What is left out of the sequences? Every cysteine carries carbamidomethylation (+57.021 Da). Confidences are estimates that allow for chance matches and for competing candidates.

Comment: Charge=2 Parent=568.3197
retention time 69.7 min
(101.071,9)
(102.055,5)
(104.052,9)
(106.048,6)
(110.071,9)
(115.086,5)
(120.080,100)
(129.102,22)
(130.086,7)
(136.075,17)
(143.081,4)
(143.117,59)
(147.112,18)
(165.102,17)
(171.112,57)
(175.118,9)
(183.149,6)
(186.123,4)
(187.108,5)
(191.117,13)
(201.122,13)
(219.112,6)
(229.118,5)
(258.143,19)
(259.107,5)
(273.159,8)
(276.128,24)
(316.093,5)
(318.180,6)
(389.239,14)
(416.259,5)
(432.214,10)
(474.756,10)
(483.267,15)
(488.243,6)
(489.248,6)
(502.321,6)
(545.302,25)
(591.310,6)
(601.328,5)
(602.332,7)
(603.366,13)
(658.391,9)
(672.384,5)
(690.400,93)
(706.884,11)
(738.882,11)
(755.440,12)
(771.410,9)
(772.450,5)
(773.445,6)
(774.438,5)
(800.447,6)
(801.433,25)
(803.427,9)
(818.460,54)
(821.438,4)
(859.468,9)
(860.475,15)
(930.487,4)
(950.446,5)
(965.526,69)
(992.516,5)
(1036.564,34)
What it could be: {"VAFQSTIIEK": "firm, 99%"}
Molecular formula: C52H86N12O16 | Error: -3.2 ppm | Explained intensity: 66% | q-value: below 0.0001 | Order not shown by the fragments: I8-E9
Fragment assignments:
(101.071,9) Imm-Q
(102.055,5) Imm-E
(104.052,9) unassigned
(106.048,6) unassigned
(110.071,9) unassigned
(115.086,5) unassigned
(120.080,100) Imm-F
(129.102,22) y1-18
(130.086,7) y1-17
(136.075,17) unassigned
(143.081,4) unassigned
(143.117,59) a2
(147.112,18) y1
(165.102,17) unassigned
(171.112,57) b2
(175.118,9) unassigned
(183.149,6) unassigned
(186.123,4) unassigned
(187.108,5) unassigned
(191.117,13) int(AF-28)
(201.122,13) unassigned
(219.112,6) int(AF)
(229.118,5) unassigned
(258.143,19) y2-18
(259.107,5) unassigned
(273.159,8) unassigned
(276.128,24) unassigned
(316.093,5) unassigned
(318.180,6) b3
(389.239,14) y3
(416.259,5) unassigned
(432.214,10) unassigned
(474.756,10) y8-17^2
(483.267,15) y8^2
(488.243,6) unassigned
(489.248,6) unassigned
(502.321,6) y4
(545.302,25) unassigned
(591.310,6) unassigned
(601.328,5) unassigned
(602.332,7) unassigned
(603.366,13) y5
(658.391,9) unassigned
(672.384,5) y6-18
(690.400,93) y6
(706.884,11) unassigned
(738.882,11) unassigned
(755.440,12) unassigned
(771.410,9) unassigned
(772.450,5) unassigned
(773.445,6) unassigned
(774.438,5) unassigned
(800.447,6) y7-18
(801.433,25) y7-17
(803.427,9) unassigned
(818.460,54) y7
(821.438,4) unassigned
(859.468,9) unassigned
(860.475,15) unassigned
(930.487,4) unassigned
(950.446,5) unassigned
(965.526,69) y8
(992.516,5) unassigned
(1036.564,34) y9

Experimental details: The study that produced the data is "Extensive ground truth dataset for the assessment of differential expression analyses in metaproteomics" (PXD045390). Digestion was done with trypsin. Acquisition: HCD on Orbitrap Exploris 480.